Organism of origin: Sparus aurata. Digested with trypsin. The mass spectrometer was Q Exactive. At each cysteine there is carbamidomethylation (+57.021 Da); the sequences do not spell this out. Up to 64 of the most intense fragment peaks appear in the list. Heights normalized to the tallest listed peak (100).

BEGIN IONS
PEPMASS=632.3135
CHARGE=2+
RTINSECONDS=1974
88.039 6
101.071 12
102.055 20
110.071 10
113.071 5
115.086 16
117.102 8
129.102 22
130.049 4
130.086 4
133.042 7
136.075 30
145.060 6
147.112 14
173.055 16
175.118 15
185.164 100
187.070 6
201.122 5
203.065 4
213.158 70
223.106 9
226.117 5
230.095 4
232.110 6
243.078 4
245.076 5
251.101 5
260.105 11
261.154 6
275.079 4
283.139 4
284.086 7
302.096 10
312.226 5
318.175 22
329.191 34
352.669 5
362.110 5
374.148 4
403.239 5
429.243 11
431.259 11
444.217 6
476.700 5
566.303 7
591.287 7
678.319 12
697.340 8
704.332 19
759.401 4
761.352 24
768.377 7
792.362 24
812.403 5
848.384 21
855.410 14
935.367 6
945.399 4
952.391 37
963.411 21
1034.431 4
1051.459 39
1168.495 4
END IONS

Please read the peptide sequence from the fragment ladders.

The neutral mass calculated from the precursor m/z 632.3135 and charge 2+ is 1262.612 Da.

We read the y series from the C-terminus, starting from water plus a proton (19.018):
y1 147.112: +128.094 = K
y2 261.154: +114.042 = N
y3 318.175: +57.021 = G
y4 431.259: +113.084 = L/I
y5 591.287: +160.028 = C(+57.02)
y6 678.319: +87.032 = S
y7 792.362: +114.043 = N
y8 952.391: +160.029 = C(+57.02)
y9 1051.459: +99.068 = V
From: last y ion; to: whole peptide (MH+); difference: 212.16 = possibly L/I + V (order not shown)

b series | from N-terminus | start H+ (1.007):
b2 213.158: +212.151 = possibly L/I + V (order not shown)
b3 312.226: +99.068 = V

These steps get as far as (212.151 Da)VCNSCLGNK, leaving the gaps open. Any L could be I.

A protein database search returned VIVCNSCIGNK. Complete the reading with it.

Gap 212.151 -> VI (212.152)
The peptide's calculated mass is 1262.611 Da.

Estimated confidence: confident
What each peak is:
129.102 → y1-H2O
130.086 → y1-NH3
133.042 → imm. C(cam)
147.112 → y1
185.164 → a2
213.158 → b2
232.110 → internal-VC-CO
260.105 → internal-VC
261.154 → y2
275.079 → internal-CN
312.226 → b3
318.175 → y3
362.110 → internal-CNS
374.148 → internal-VCN
431.259 → y4
476.700 → y8^2+
591.287 → y5
678.319 → y6
792.362 → y7
935.367 → y8-NH3
952.391 → y8
1034.431 → y9-NH3
1051.459 → y9
Further peaks fit a co-eluting peptide: DGEDSGPYDGPR, charge 2, m/z 632.76; its peaks: b2 173.055, y1 175.118, b3 302.096, y3 329.191, y4 444.217, y6 704.332, y7 761.352, y8 848.384, y9 963.411